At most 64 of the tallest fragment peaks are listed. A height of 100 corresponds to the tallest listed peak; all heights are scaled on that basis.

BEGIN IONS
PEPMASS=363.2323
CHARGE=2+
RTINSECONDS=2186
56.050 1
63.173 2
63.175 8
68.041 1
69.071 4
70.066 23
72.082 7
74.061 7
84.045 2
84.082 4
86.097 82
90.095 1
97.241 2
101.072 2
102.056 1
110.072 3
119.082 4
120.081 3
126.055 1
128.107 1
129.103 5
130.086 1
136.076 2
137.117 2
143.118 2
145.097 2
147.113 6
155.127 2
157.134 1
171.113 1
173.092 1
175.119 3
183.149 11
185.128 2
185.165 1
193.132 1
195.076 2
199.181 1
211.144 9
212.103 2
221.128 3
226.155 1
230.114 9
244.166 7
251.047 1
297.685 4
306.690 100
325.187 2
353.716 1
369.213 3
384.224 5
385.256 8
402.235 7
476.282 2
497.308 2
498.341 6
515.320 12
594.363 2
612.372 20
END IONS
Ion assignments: 147.113 is y1; 244.166 is y2; 402.235 is y4; 515.320 is y5; 612.372 is y6; 306.690 is y6++; 211.144 is b2; 129.103 is y1-H2O; 130.086 is y1-NH3; 226.155 is y2-H2O; 384.224 is y4-H2O; 497.308 is y5-H2O; 594.363 is y6-H2O; 297.685 is y6-H2O++; 193.132 is b2-H2O; 183.149 is a2; 143.118 is int. LG-CO; 171.113 is int. LG; 369.213 is int. PLGT; 70.066 is P immonium; 74.061 is T immonium; 84.082 is K-NH3 immonium; 86.097 is L/I immonium
Proposed sequence: IPLGTPK
Assignment confidence: 95%
Mods: none | Chemical formula: C34H60N8O9 | Monoisotopic mass: 724.4483 Da | Precursor error: +2.4 ppm | Intensity explained: 76% | Bond coverage: 5 of 6 | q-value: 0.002 | Species: Drosophila melanogaster | Residues the ladder does not order: G4-T5

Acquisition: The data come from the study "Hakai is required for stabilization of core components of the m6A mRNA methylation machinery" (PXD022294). Origin (species): Drosophila melanogaster. Recorded for this sample: strain: S2R+; material: cells; silac mix: Hakai knockdown (heavy) vs lacZ control knockdown (light), forward. Proteins were cut into peptides with trypsin. Recorded with HCD fragmentation (instrument: Q Exactive Plus).